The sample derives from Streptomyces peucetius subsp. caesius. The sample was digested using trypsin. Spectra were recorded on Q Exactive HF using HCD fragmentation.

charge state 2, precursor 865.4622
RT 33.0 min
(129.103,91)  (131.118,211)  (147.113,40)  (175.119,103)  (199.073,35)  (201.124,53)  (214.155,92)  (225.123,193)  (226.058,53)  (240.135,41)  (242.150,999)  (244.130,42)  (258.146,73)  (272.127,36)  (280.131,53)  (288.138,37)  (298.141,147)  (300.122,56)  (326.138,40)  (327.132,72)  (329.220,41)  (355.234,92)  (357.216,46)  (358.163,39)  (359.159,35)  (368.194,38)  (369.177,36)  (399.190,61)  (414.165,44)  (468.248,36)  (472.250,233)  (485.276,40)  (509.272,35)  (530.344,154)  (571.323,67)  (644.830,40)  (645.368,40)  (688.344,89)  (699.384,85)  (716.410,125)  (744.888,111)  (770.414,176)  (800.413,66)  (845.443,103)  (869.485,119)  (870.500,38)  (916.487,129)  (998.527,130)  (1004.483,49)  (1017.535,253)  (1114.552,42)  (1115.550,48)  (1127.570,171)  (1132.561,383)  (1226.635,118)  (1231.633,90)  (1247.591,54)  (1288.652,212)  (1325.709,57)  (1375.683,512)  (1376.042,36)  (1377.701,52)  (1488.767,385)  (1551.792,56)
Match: IQISGVDTAEADRVQK 0.99
Calculated mass: 1728.9006 Da | Precursor mass error: +5.3 ppm | From protein: Protein-export membrane protein SecF (secF, A0ABY6I2W2) | Residues: 95-110 | Measured neutral mass: 1728.910 Da
Explained peaks: y1-H2O 129.103, y1 147.113, int(IS) 201.124, a2 214.155, b2-NH3 225.123, b2 242.150, int(SGV) 244.130, y2-NH3 258.146, int(GVD) 272.127, b3 355.234, y3-NH3 357.216, int(SGVD) 359.159, y9²⁺ 509.272, y4 530.344, y12²⁺ 644.830, y5 645.368, y13²⁺ 688.344, y6-NH3 699.384, y6 716.410, y14²⁺ 744.888, y7 845.443, y8 916.487, y9 1017.535, y10-H2O 1114.552, y10-H2O M+1 1115.550, y10 1132.561, y11 1231.633, y12 1288.652, y13 1375.683, y14 1488.767